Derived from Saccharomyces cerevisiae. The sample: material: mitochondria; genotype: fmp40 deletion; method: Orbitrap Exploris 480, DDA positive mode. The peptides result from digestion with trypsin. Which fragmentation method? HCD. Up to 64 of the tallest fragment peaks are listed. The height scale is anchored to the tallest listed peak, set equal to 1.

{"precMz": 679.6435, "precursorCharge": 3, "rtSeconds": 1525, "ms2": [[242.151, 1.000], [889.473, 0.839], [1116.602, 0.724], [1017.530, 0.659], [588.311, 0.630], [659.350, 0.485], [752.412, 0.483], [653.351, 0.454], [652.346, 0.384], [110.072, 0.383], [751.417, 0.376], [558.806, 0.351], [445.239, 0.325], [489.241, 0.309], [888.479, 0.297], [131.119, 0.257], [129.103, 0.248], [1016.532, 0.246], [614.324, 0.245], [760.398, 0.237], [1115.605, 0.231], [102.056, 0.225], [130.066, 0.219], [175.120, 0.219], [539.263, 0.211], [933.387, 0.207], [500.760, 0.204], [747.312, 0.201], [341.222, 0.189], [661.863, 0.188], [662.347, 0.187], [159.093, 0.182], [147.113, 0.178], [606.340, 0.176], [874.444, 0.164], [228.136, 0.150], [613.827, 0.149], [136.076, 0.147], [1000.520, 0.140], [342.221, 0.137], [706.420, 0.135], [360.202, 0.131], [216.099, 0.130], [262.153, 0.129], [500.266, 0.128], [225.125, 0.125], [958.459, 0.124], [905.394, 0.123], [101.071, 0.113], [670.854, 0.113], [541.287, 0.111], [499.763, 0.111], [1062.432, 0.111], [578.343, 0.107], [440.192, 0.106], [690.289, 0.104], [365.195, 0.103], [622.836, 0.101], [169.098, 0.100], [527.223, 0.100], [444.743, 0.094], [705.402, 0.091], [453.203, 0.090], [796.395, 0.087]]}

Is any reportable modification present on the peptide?
None to report.

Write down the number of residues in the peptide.
Residues: 18.

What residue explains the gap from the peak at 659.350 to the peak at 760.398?
They sit 101.048 apart, and that matches threonine (T) (residue mass 101.048).

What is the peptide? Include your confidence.
SNTHSYGWETNTAVENAR
Confidence in the match: 0.99
Alternative assignments: none found

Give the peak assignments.
y1 = 175.120, y3 = 360.202, y4 = 489.241, y5 = 588.311, y6 = 659.350, y7 = 760.398, y8 = 874.444, b4 = 440.192, b5 = 527.223, b6 = 690.289, b7 = 747.312, b8 = 933.387, b9 = 1062.432, y9-NH3 = 958.459, a8 = 905.394, immonium E = 102.056, immonium H = 110.072, immonium Y = 136.076, immonium W = 159.093

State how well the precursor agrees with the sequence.
The calculated m/z comes out at 679.6401, for an error of +5.0 ppm.